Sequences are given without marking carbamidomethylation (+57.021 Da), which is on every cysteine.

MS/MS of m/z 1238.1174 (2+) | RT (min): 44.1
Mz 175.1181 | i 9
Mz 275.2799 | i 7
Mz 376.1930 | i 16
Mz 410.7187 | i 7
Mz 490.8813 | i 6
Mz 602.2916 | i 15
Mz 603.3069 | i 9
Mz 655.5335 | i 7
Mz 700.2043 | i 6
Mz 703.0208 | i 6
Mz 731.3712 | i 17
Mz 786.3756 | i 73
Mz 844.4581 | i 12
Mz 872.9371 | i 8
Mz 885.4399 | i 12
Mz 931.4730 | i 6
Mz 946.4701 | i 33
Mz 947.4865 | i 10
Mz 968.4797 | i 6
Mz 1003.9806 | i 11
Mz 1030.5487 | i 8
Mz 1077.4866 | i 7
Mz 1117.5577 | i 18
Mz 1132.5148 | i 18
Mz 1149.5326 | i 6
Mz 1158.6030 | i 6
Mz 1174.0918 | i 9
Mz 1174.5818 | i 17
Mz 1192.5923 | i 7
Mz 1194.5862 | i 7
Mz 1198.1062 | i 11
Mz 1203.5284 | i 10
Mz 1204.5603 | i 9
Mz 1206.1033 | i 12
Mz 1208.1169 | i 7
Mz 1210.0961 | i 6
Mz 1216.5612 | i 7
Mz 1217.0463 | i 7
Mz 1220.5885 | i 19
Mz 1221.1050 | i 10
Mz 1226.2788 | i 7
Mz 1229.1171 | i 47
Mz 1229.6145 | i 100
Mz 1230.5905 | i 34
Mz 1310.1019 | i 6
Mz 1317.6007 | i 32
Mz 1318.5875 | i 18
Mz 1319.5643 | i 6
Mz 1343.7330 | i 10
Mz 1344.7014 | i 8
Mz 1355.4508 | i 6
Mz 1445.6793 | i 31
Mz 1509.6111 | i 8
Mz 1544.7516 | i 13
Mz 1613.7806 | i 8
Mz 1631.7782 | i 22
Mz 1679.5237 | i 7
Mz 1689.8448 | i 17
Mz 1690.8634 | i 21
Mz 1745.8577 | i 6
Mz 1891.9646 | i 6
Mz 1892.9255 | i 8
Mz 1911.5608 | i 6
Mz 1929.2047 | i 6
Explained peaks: 175.12 -> y1 +R, 376.19 -> y4 +GGS, 602.29 -> y6 +PE, 786.38 -> y8 +PS, 885.44 -> y9 +V, 1132.51 -> y11 +SC, 1203.53 -> y12 +A, 1317.60 -> y13 +N, 1445.68 -> y14 +K, 1544.75 -> y15 +V, 1631.78 -> y16 +S, 872.94 -> y17^2+ +L, 1891.96 -> y18 +F, 946.47 -> y18^2+, 1003.98 -> y19^2+ +D, 1117.56 -> y22^2+ +GGL, 1174.09 -> y23^2+ +L, 731.37 -> b8, 844.46 -> b9 +L, 931.47 -> b10 +S, 1030.55 -> b11 +V, 1343.73 -> b14 +KNA, 1689.84 -> b17 +SCV, 1613.78 -> y16-H2O, 1229.12 -> precursor-H2O^2+, 1229.61 -> precursor-NH3^2+
Call: GALGGLDFLSVKNASCVPSPEGGSR
P(correct): 0.99
Other contenders: none found
Molecular formula: C105H171N31O36S; Calculated mass: 2474.2224 Da; Error: -0.9 ppm; Explained intensity: 62%; Cleavages seen: 16 of 24

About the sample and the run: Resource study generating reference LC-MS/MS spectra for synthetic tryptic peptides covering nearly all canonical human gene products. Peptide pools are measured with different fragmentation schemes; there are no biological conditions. The fragments were produced by HCD. The peptides are synthetic standards.